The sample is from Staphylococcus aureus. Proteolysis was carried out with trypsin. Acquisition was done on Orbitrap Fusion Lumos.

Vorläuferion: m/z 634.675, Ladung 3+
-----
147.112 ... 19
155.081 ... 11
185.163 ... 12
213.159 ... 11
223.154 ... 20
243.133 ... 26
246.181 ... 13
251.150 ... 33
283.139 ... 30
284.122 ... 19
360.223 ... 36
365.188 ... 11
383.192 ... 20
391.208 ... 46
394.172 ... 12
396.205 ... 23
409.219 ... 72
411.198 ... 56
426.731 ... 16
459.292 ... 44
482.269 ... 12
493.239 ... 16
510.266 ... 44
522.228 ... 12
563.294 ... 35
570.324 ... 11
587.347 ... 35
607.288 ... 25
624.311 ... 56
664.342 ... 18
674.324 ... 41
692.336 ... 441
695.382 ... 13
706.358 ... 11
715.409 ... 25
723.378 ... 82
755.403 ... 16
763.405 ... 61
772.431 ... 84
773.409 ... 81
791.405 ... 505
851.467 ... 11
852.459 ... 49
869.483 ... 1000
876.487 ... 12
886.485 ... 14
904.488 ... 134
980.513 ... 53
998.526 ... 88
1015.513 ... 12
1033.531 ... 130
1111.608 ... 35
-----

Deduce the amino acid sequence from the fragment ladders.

The precursor at m/z 634.675, charge 3+, has a neutral mass of 1901.003 Da.

y fragments, read from the C-terminus, starting with one water and one proton (19.018):
y1 147.112: +128.094 = K
y2 246.181: +99.069 = V
y3 360.223: +114.042 = N
y4 459.292: +99.069 = V
y5 587.347: +128.055 = Q
y6 715.409: +128.062 = Q
y7 772.431: +57.022 = G
y8 869.483: +97.052 = P
y9 998.526: +129.043 = E
y10 1111.608: +113.082 = L/I
Subtracting the last y ion from MH+: 790.40 = a gap, left open

b ions: N-terminus first, starting mass one proton (1.007):
b2 251.150: +250.143 = possibly H + L/I (order not shown)
b4 409.219: +158.069 = possibly A + S, or G + T (order not shown)
b6 563.294: +154.075 = possibly G + P (order not shown)
b7 692.336: +129.042 = E
b8 791.405: +99.069 = V
b9 904.488: +113.083 = L/I
b10 1033.531: +129.043 = E

Together the steps give [250.143 Da][158.069 Da][154.075 Da]EVLEPGQQVNVK, with each open stretch written as its mass. Mass does not tell L from I, so L stands for either.

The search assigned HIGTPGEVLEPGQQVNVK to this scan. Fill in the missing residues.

250.143: HI, 250.143 by calculation
158.069: GT, 158.069 by calculation
154.075: PG, 154.074 by calculation
The peptide's calculated mass is 1901.001 Da.

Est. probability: 0.99
Peaks accounted for: 147.11 y1, 155.08 int(PG), 185.16 int(VL-28), 213.16 int(VL), 223.15 a2, 243.13 int(LE), 246.18 y2, 251.15 b2, 283.14 int(PGQ), 284.12 int(PGE), 360.22 y3, 383.19 int(PGEV), 391.21 b4-18, 396.21 b8(2+), 409.22 b4, 411.20 int(PGQQ), 426.73 y8-17(2+), 459.29 y4, 510.27 int(PGQQV), 563.29 b6, 570.32 y5-17, 587.35 y5, 624.31 int(PGQQVN), 664.34 a7, 674.32 b7-18, 692.34 b7, 715.41 y6, 755.40 y7-17, 763.41 a8, 772.43 y7, 791.41 b8, 852.46 y8-17, 869.48 y8, 876.49 a9, 886.49 b9-18, 904.49 b9, 980.51 y9-18, 998.53 y9, 1015.51 b10-18, 1033.53 b10, 1111.61 y10